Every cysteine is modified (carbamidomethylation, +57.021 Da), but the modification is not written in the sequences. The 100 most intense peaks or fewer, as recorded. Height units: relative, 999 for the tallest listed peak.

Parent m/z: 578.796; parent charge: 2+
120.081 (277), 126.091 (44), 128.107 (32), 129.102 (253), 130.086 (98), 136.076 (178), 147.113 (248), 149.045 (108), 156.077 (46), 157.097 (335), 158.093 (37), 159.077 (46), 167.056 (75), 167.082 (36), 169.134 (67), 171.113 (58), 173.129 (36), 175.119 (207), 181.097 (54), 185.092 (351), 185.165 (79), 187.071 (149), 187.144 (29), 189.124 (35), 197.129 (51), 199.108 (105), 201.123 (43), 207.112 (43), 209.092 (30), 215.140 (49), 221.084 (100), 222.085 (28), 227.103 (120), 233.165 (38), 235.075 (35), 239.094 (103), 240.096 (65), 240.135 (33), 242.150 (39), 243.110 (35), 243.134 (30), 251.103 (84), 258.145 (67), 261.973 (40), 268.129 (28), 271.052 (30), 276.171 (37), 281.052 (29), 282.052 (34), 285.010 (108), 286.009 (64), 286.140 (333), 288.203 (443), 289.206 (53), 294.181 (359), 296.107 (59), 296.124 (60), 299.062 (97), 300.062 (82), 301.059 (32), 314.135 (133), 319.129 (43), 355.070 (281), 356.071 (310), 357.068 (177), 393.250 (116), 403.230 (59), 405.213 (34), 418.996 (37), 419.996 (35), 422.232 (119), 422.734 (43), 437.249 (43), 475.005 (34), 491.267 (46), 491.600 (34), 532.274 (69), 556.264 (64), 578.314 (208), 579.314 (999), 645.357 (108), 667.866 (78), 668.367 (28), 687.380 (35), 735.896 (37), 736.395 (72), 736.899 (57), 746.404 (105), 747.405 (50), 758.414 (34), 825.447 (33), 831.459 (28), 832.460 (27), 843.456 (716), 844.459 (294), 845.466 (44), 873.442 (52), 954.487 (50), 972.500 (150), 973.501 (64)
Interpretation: SPEPTLEDIR (0.99)
Chemical formula: C49H81N13O19; Calculated monoisotopic mass: 1155.5772 Da; Matched intensity: 37%; Cleavages seen: 8 of 9; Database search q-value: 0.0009; Taxon: Homo sapiens; Neutral mass: 1155.577 Da; Specificity: one end was not made by the enzyme; Order not shown by the fragments: S1-P2
Fragment annotation: 157.097 = a2, 158.093 = y1-NH3, 167.082 = b2-H2O, 175.119 = y1, 185.092 = b2, 286.140 = a3, 288.203 = y2, 289.206 = y2 iso1, 296.124 = b3-H2O, 314.135 = b3, 403.230 = y3, 422.232 = y7++, 422.734 = y7++ iso1, 532.274 = y4, 556.264 = internal-PTLED, 645.357 = y5, 746.404 = y6, 747.405 = y6 iso1, 825.447 = y7-H2O, 843.456 = y7, 844.459 = y7 iso1, 845.466 = y7 iso2, 954.487 = y8-H2O, 972.500 = y8, 973.501 = y8 iso1

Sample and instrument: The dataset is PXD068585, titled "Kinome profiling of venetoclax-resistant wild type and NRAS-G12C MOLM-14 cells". The sample was prepared from Homo sapiens. Conditions of this sample: strain: MOLM-14; material: cells; genotype: NRAS G12C; extract: multiplexed kinase inhibitor bead enrichment. Protein digestion was performed with trypsin. Instrument: Q Exactive HF, HCD.